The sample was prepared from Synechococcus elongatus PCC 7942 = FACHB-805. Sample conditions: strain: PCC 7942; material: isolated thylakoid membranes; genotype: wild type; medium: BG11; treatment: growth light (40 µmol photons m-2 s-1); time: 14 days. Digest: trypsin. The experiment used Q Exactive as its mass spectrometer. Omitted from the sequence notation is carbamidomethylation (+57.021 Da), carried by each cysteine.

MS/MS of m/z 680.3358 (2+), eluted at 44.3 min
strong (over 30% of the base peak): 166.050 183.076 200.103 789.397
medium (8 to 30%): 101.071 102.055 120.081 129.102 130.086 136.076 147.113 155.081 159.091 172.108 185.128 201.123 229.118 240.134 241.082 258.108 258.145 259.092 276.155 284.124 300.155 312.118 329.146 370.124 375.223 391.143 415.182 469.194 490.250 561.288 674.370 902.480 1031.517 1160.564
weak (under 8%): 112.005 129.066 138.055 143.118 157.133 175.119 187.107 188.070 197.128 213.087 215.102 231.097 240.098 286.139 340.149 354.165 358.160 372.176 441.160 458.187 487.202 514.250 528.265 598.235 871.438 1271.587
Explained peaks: 200.103 b_2, 183.076 b_2-NH3, 789.397 y_7, 561.288 y_5, 229.118 int. ID, 490.250 y_4, 241.082 int. EE-H2O, 258.145 y_2-H2O, 415.182 int. DLAD, 674.370 y_6, 375.223 y_3, 259.092 int. EE, 300.155 int. DLA, 1160.564 y_10, 276.155 y_2, 329.146 b_3, 902.480 y_8, 147.113 y_1, 129.102 y_1-H2O, 201.123 int. ID-CO, 130.086 y_1-NH3, 101.071 imm Q, 1031.517 y_9, 102.055 imm E, 172.108 a_2, 185.128 int. LA, 312.118 b_3-NH3, 258.108 int. QE, 487.202 int. EEID, 458.187 b_4, 372.176 int. EEI, 187.107 int. DV-CO, 354.165 int. EEI-H2O, 358.160 int. EID, 231.097 int. EE-CO, 441.160 b_4-NH3, 157.133 int. LA-CO, 1271.587 y_11-NH3, 240.098 int. QE-H2O, 286.139 int. ADV, 215.102 int. DV, 340.149 int. EID-H2O
Sequence: AQEEIDLADVEK (prob. 99%)
Modified residues: none; Error: +0.4 ppm; Matched intensity: 79%; Backbone bonds with an ion: 10 of 11; Stretches of unproven order: A1-Q2